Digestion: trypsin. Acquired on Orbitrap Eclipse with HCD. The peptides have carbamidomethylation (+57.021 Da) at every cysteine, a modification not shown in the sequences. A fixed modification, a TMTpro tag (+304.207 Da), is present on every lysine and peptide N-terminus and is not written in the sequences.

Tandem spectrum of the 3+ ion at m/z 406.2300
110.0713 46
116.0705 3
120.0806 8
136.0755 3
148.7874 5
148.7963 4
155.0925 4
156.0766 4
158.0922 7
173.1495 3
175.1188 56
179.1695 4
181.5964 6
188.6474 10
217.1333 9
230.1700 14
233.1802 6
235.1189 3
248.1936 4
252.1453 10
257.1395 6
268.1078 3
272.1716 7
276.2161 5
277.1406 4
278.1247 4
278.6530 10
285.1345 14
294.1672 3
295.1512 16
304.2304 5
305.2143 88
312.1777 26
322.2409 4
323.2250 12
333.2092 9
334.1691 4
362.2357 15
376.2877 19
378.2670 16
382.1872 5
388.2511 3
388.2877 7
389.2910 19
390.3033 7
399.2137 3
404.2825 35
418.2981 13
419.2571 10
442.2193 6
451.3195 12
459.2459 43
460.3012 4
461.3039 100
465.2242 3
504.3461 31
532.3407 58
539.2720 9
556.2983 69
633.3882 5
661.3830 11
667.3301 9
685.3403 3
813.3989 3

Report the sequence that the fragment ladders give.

The precursor ion (m/z 406.2300, charge 3+) has a neutral mass of 1215.668 Da.

y ladder (C-terminus first), start = water + proton (19.018):
y1 175.1188: +156.1010 = R
y2 312.1777: +137.0589 = H
y3 459.2459: +147.0682 = F
y4 556.2983: +97.0524 = P
y5 685.3403: +129.0420 = E
y ion 813.3989: +128.0586 = a gap that fits Q, or A + G (order open)
Intact peptide (MH+) less the final y ion: 403.28 = V with the terminal +304.21

The b ions, taken from the N-terminus, build up from a proton (1.007):
b1 404.2825: +403.2752 = V with the terminal +304.21
b2 461.3039: +57.0214 = G
b3 532.3407: +71.0368 = A
b4 661.3830: +129.0423 = E

Peptide: VGAEPFHR | calculated mass: 1215.668 Da.

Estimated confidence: confident, 99%
Marked peaks:
110.0713 → imm. H
120.0806 → imm. F
158.0922 → y1-NH3
175.1188 → y1
257.1395 → internal FH-CO
278.6530 → y4++
285.1345 → internal FH
294.1672 → y2-H2O
295.1512 → y2-NH3
305.2143 → whole tag
312.1777 → y2
334.1691 → y5-H2O++
376.2877 → a1
382.1872 → internal PFH
404.2825 → b1
442.2193 → y3-NH3
459.2459 → y3
461.3039 → b2
504.3461 → a3
532.3407 → b3
539.2720 → y4-NH3
556.2983 → y4
633.3882 → a4
661.3830 → b4
667.3301 → y5-H2O
685.3403 → y5
813.3989 → y7